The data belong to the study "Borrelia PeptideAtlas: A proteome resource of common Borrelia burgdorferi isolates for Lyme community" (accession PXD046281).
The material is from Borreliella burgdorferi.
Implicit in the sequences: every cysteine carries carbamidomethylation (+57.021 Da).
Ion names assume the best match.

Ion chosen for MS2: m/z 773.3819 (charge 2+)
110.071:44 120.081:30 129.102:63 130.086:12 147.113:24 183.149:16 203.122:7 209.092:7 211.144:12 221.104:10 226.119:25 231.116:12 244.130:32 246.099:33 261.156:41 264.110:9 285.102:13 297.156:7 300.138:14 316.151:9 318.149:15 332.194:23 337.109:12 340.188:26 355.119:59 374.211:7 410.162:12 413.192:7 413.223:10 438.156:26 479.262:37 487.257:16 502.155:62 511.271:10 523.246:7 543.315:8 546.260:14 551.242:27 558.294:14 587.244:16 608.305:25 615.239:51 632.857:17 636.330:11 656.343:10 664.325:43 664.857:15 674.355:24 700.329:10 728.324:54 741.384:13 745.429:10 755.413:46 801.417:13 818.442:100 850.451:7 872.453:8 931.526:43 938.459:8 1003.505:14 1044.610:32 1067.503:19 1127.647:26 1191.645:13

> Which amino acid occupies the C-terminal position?
Lysine, K.

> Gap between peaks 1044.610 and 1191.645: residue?
The gap comes to 147.035. The residue that fits is methionine (M) with oxidation, residue mass 147.035.

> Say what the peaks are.
mz,ion
147.11,y1 +K
261.16,y2 +N
332.19,y3 +A
479.26,y4 +F
608.31,y5 +E
818.44,y7 +PI
931.53,y8 +L
1044.61,y9 +I
1191.65,y10 +M[Oxidation]
664.86,y11²⁺ +H
355.12,b3 +GCH
502.16,b4 +M[Oxidation]
615.24,b5 +I
728.32,b6 +L
413.19,b7²⁺ +P
938.46,b8 +I
1067.50,b9 +E
700.33,b12²⁺ +FAN
129.10,y1-H2O
130.09,y1-NH3
244.13,y2-NH3
801.42,y7-NH3
1127.65,y10-CH4SO
632.86,y11-CH4SO²⁺
656.34,y11-NH3²⁺
337.11,b3-H2O
438.16,b4-CH4SO
551.24,b5-CH4SO
664.33,b6-CH4SO
1003.51,b9-CH4SO
587.24,a5
741.38,precursor-CH4SO²⁺
183.15,int(LP-CO)
211.14,int(LP)
285.10,int(HM[Oxidation])
340.19,int(PIE)
374.21,int(M[Oxidation]IL)
487.26,int(PIEF)
511.27,int(HM[Oxidation]IL)
558.29,int(PIEFA)
110.07,immonium H
120.08,immonium F

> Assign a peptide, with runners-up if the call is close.
- GCHM[Oxidation]ILPIEFANK, probability 99%

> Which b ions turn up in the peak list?
b3, b4, b5, b6, b7, b8, b9 and b12.

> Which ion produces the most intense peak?
The identity of the m/z 818.442 peak is y7: the last 7 residues (PIEFANK), charge 1+.